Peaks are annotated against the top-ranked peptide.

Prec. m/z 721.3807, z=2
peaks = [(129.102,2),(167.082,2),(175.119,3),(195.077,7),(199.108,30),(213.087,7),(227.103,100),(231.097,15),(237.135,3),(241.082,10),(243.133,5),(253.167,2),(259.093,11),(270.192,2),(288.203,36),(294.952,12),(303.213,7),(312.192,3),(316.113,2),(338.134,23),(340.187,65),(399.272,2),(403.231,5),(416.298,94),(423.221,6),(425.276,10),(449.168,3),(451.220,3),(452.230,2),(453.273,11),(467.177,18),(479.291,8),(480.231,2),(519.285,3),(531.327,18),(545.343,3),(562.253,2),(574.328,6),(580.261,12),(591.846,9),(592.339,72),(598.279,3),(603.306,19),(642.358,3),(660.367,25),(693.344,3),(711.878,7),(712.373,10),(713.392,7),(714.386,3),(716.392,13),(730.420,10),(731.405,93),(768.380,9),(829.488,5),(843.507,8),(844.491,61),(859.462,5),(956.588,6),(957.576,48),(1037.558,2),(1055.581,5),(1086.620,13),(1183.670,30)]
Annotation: y2 +RK = 303.213, y3 +I = 416.298, y4 +D = 531.327, y5 +Q(+0.98) = 660.367, y6 +A = 731.405, y7 +L = 844.491, y8 +L = 957.576, y8(2+) = 479.291, y9 +E = 1086.620, y10 +P = 1183.670, y10(2+) = 592.339, b2 +EE = 259.093, b5 +PEL = 598.279, y1-H2O = 129.102, y3-NH3 = 399.272, y5-H2O = 642.358, y6-H2O = 713.392, y6-NH3 = 714.386, b2-H2O = 241.082, b3-H2O = 338.134, b4-H2O = 467.177, b5-H2O = 580.261, b6-H2O = 693.344, a2 = 231.097, prec-H2O(2+) = 712.373, internal-EP-CO = 199.108, internal-EP = 227.103, internal-EL = 243.133, internal-IR = 270.192, internal-AQ(+0.98)D = 316.113, internal-PEL = 340.187, internal-PELL = 453.273
Proposed sequence: EEPELLAQ(+0.98)DIRK - 99%
PTMs: deamidation on Q8
Elemental formula: C62H104N16O23
Theoretical neutral mass: 1440.7460 Da
Mass error: +0.6 ppm
Matched intensity: 79%
Taxon: Homo sapiens
Residues the ladder does not order: R11-K12

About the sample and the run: Species: Homo sapiens. Fragmentation mode: HCD.